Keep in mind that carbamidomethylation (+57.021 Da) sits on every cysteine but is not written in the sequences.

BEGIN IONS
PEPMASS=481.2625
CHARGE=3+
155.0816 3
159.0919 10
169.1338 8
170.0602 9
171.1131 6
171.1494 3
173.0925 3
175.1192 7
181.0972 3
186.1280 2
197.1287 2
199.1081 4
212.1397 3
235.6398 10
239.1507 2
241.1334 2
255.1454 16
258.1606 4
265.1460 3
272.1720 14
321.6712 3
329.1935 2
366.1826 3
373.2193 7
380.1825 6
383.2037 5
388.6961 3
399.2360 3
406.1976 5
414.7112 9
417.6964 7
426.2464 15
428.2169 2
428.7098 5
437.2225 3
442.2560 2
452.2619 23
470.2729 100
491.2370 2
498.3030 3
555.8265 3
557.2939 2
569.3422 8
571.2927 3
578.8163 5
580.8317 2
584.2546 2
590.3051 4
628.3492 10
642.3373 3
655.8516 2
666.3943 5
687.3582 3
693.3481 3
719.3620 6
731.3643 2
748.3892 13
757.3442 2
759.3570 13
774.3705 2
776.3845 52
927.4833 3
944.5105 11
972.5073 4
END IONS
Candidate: WVRYNGPVPTPR
P(correct): 99%
Modifications: none
Formula: C67H100N20O16
Error: +2.1 ppm
Species: Mus musculus
Observed mass: 1440.766 Da
Peaks accounted for: 470.27 [y4]; 776.38 [b6]; 452.26 [y4-H2O]; 255.15 [y2-NH3]; 272.17 [y2]; 748.39 [a6]; 759.36 [b6-NH3]; 944.51 [a8]; 628.35 [y11++]; 159.09 [imm(W)]; 235.64 [y4++]; 569.34 [y5]; 169.13 [internal PV-CO]; 373.22 [y3]; 175.12 [y1]; 380.18 [b6-NH3++]; 719.36 [b5]; 171.11 [internal PT-CO]; 428.71 [b7-NH3++]; 578.82 [y10++]; 666.39 [y6]; 972.51 [b8]; 258.16 [a2]; 199.11 [internal PT]; 155.08 [internal GP]; 181.10 [internal PT-H2O]; 388.70 [b6++]; 437.22 [b7++]; 428.22 [b7-H2O++]; 197.13 [internal PV]; 442.26 [b3]; 491.24 [internal RYNG]

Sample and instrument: Proteolytic digestion was not part of the sample preparation. Acquisition instrument: Q Exactive.